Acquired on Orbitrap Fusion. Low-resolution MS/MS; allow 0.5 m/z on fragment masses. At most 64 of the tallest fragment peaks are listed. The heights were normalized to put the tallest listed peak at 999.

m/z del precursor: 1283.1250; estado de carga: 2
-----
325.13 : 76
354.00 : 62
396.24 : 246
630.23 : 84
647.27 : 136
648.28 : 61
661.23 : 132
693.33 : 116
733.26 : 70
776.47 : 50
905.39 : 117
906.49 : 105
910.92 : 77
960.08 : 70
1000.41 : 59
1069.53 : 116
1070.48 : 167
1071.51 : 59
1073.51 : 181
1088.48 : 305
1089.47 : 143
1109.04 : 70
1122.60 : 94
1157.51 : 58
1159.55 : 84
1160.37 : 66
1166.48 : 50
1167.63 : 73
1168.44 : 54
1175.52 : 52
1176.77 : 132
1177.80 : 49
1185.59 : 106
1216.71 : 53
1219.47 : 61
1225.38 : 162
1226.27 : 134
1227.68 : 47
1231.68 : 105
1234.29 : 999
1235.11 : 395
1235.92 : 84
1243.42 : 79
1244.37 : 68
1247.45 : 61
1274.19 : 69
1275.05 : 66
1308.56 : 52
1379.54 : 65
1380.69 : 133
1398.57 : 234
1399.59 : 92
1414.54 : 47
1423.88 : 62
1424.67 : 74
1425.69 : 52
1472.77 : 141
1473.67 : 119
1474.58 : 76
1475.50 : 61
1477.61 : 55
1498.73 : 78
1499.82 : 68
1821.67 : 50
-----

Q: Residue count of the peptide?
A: Peptide length = 25 residues.

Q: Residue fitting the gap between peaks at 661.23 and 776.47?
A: The interval measures 115.24 and matches aspartate (D), residue mass 115.03.

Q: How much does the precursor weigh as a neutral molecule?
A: From (m/z − 1.00728) × 2 we get 2564.235 Da.

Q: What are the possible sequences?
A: DK(+8.01)APVQPQQS(+79.97)PAAAPGGTDEK(+8.01)PSGK(+8.01) 99%

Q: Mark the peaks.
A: 396.24 y4; 661.23 y6; 776.47 y7; 1088.48 y11; 1159.55 y12; 1398.57 y15; 1821.67 y18; 960.08 y19++; 1225.38 y24++; 647.27 b6; 1000.41 b9; 1167.63 b10; 1477.61 b14; 1070.48 y11-H2O; 1380.69 y15-H2O; 910.92 y19-H3PO4++; 1176.77 y24-H3PO4++; 630.23 b6-NH3; 1069.53 b10-H3PO4; 1166.48 b11-H3PO4; 1247.45 b11-NH3; 1308.56 b13-H3PO4; 1379.54 b14-H3PO4; 1073.51 y21++ or y22-H3PO4++; 1234.29 prec-H3PO4++; 1274.19 prec-H2O++; 648.28 b6 iso1; 1089.47 y11 iso1; 1160.37 y12 iso1; 1168.44 b10 iso1; 1399.59 y15 iso1